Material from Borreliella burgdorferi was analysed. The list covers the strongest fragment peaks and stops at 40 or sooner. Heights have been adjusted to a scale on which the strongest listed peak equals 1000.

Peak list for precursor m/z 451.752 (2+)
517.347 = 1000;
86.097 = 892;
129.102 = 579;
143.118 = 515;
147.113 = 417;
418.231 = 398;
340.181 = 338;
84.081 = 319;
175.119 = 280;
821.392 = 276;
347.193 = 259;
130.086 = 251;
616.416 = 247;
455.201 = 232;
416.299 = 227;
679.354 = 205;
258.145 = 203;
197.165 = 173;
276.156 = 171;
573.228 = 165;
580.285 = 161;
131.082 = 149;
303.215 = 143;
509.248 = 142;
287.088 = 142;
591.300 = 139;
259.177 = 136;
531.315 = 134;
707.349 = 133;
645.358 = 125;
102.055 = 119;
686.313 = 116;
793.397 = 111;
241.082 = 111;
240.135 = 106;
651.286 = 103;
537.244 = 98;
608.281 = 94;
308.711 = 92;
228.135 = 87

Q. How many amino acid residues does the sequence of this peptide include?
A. Its length is 7 residues.

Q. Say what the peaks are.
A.
y1+: 147.113
y2+: 303.215
y3+: 416.299
y4+: 517.347
y4++: 259.177
y5+: 616.416
y5++: 308.711
b2+: 287.088
y1-H2O+: 129.102
y1-NH3+: 130.086
K-NH3 immonium: 84.081
L/I immonium: 86.097
E immonium: 102.055

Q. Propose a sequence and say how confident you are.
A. [Acetyl]-DEVTIRK
Confidence: confident